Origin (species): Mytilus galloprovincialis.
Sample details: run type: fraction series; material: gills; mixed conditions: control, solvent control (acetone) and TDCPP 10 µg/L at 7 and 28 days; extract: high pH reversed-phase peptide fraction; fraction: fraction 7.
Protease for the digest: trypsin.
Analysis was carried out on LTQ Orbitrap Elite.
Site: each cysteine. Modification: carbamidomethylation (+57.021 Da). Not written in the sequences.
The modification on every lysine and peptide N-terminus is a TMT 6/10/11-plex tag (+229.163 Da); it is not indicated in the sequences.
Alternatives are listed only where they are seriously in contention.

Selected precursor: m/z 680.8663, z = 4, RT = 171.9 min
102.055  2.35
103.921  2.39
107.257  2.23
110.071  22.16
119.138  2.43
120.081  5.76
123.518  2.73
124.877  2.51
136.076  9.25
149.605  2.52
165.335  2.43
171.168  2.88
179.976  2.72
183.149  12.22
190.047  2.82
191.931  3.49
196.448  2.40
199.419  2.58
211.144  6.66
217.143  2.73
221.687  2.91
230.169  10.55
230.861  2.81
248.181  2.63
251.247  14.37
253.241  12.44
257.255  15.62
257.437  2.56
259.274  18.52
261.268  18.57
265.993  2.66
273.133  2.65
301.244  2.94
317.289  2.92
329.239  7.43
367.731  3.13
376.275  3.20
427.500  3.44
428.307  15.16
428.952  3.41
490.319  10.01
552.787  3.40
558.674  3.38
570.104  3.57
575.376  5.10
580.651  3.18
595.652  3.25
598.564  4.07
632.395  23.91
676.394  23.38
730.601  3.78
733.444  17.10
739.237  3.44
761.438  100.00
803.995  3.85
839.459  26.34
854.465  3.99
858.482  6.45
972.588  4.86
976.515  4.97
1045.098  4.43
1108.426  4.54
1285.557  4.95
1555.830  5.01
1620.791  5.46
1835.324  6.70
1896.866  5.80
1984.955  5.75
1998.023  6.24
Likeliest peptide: VVFGEPIAASLGTDGTHYWNK
Estimated confidence: 99%
Molecular formula: C120[13C]8H192N28[15N]2O35
Calculated mass: 2719.4375 Da
Explained intensity: 57%
Bonds covered: 11 of 20
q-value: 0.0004
Measured neutral mass: 2719.436 Da
Order not fixed by the main ion series: I7-T16
Identified fragments:
m/z 761.438: b5
m/z 839.459: y4
m/z 632.395: b4
m/z 676.394: y3
m/z 110.071: imm. H
m/z 733.444: a5
m/z 428.307: b2
m/z 183.149: internal PI-CO
m/z 230.169: intact tag
m/z 490.319: y2
m/z 136.076: imm. Y
m/z 329.239: b1
m/z 211.144: internal PI
m/z 858.482: b6
m/z 120.081: imm. F
m/z 575.376: b3
m/z 976.515: y5
m/z 376.275: y1
m/z 301.244: a1
m/z 102.055: imm. E